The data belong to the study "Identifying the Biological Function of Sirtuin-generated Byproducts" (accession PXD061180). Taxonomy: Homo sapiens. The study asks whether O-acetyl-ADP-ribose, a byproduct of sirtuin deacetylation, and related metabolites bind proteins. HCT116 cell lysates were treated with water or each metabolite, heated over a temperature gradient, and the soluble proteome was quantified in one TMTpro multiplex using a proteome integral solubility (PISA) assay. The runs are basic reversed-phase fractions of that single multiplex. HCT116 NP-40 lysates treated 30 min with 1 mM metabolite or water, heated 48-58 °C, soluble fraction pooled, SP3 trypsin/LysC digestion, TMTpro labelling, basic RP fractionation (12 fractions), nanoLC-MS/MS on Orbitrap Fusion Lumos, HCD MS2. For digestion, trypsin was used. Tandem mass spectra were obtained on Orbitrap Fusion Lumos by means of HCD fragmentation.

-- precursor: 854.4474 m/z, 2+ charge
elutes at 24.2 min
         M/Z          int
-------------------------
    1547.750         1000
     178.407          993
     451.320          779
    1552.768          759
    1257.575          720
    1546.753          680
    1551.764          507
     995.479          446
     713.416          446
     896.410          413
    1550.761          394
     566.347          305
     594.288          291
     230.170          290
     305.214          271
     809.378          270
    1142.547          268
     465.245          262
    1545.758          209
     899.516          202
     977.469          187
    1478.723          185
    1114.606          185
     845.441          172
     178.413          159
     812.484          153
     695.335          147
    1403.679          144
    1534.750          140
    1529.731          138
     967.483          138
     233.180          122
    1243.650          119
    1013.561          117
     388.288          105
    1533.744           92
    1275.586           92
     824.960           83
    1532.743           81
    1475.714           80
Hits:
- (+304.21)-C(+57.02)ETNSVFDK(+304.21) | almost certain
PTMs: a TMTpro tag on the N-terminus, carbamidomethylation on C1 and a TMTpro tag on K9
Formula: C61[13C]14H120N14[15N]4O24S
Monoisotopic mass: 1706.8795 Da
Matched intensity: 49%
Protein's organism: Homo sapiens
Observed mass: 1706.880 Da
Order not fixed by the main ion series: none
Peak annotations:
305.214  whole tag
451.320  y_1
465.245  b_1
566.347  y_2
594.288  b_2
695.335  b_3
713.416  y_3
809.378  b_4
812.484  y_4
845.441  p-H2O 2+
896.410  b_5
899.516  y_5
967.483  a_6
977.469  b_6-H2O
995.479  b_6
1013.561  y_6
1114.606  y_7
1142.547  b_7
1243.650  y_8
1257.575  b_8